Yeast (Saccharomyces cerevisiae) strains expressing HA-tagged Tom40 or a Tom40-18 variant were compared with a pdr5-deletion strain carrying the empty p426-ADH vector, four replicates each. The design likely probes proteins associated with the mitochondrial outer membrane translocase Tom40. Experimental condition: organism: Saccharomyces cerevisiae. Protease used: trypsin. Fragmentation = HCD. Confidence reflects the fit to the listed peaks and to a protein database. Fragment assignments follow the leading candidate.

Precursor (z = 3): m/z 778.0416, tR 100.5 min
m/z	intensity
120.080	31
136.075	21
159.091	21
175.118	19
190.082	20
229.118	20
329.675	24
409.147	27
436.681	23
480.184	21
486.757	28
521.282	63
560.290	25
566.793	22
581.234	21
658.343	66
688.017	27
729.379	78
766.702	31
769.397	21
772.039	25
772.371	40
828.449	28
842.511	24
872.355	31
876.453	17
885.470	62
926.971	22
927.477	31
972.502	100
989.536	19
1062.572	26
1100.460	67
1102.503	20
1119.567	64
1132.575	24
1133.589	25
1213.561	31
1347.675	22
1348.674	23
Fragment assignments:
immonium F 120.080
immonium Y 136.075
y1 175.118
int. LD 229.118
y6(2+) 329.675
b3 409.147
b7(2+) 436.681
b4 480.184
y10(2+) 486.757
y5 521.282
y11(2+) 560.290
b5 581.234
y6 658.343
y7 729.379
p-H2O(3+) 772.039
p-NH3(3+) 772.371
y8 828.449
b7 872.355
y16(2+) 876.453
y9 885.470
y17(2+) 926.971
y17(2+) isotope 927.477
y10 972.502
b9 1100.460
y11 1119.567
y13 1347.675
y13 isotope 1348.674
Rank 1: (+42.01)-DNHATYQLDLFSGVAHGFAAR, likely
Precursor neutral mass: 2331.103 Da